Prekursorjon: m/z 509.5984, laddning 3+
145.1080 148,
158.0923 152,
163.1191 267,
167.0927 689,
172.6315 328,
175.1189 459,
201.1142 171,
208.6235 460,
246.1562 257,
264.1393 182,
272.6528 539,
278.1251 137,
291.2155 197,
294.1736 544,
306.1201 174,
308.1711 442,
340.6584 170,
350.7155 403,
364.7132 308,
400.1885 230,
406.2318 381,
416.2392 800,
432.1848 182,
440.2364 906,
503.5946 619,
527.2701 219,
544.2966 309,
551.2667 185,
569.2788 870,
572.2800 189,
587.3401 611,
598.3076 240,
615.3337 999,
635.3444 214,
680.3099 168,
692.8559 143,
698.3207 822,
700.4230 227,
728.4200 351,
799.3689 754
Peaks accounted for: 145.1080 is intact tag; 158.0923 is y1-17; 175.1189 is y1; 208.6235 is b2^2; 246.1562 is y2; 264.1393 is b3-17^2; 272.6528 is b3^2; 308.1711 is b4^2; 340.6584 is y5-18^2; 364.7132 is b5^2; 400.1885 is y6^2; 406.2318 is b6-18^2; 416.2392 is b2; 440.2364 is y3; 503.5946 is p-18^3; 527.2701 is b3-17; 544.2966 is b3; 551.2667 is y4-18; 569.2788 is y4; 587.3401 is a4; 598.3076 is b4-17; 615.3337 is b4; 680.3099 is y5-18; 698.3207 is y5; 700.4230 is a5; 728.4200 is b5; 799.3689 is y6
Peptide: (itraq4)-RDQALTEEH(cam)AR (confidence 90%)
Modified residues: an iTRAQ 4-plex tag on the N-terminus and carbamidomethylation on H9
Elemental formula: C59[13C]3H103N22[15N]O22
Calculated mass: 1525.7719 Da
Mass error: +1.0 ppm
Backbone bonds with an ion: 9 of 10
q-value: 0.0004
Source protein: Alpha-actinin-1 (ACTN1, P12814)
Location: 614-624
Species: Homo sapiens
Observed mass: 1525.773 Da
Order not fixed by the main ion series: R1-D2

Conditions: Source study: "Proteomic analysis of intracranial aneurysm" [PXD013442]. Sample organism: Homo sapiens. Conditions of this sample: material: brain vessel tissue; groups in itraq mix: control and three intracranial aneurysm subgroups (pooled). Digestion was done with trypsin. Recorded with HCD fragmentation (instrument: LTQ Orbitrap).